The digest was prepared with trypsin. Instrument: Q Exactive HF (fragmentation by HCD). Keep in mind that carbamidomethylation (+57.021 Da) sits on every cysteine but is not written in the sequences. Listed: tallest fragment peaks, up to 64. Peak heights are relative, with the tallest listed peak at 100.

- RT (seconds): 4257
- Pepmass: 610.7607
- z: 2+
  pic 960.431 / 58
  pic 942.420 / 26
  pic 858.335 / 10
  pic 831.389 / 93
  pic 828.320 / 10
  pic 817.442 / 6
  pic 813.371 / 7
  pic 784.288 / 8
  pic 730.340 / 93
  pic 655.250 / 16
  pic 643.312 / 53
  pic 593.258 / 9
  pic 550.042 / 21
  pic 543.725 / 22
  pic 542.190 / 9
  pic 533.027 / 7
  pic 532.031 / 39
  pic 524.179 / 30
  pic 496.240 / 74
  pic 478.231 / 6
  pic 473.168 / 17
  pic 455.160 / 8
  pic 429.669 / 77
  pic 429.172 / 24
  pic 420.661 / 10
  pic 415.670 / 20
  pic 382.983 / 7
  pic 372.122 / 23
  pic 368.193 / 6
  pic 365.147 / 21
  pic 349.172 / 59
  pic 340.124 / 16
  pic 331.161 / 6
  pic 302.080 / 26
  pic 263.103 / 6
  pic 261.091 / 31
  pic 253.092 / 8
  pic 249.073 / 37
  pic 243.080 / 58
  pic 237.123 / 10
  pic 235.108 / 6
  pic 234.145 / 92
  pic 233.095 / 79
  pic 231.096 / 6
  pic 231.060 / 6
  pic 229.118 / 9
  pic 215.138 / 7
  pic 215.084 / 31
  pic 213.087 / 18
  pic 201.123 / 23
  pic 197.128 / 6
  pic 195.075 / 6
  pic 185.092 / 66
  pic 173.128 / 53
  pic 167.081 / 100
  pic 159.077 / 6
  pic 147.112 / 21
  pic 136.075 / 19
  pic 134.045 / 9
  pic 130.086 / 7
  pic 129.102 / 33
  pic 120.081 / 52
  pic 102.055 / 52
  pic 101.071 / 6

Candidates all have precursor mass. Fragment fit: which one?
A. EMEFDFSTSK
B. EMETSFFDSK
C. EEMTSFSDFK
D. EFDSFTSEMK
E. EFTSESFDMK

Candidate B, EMETSFFDSK.

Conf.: confident, 99%
Peak annotations: 102.055 (a1), 120.081 (immonium F), 129.102 (y1-18), 130.086 (y1-17), 147.112 (y1), 213.087 (int(ET-18)), 231.096 (int(ET)), 233.095 (a2), 234.145 (y2), 235.108 (int(SF)), 243.080 (b2-18), 261.091 (b2), 263.103 (int(FD)), 331.161 (y3-18), 349.172 (y3), 372.122 (b3-18), 473.168 (b4-18), 478.231 (y4-18), 496.240 (y4), 643.312 (y5), 730.340 (y6), 813.371 (y7-18), 831.389 (y7), 942.420 (y8-18), 960.431 (y8)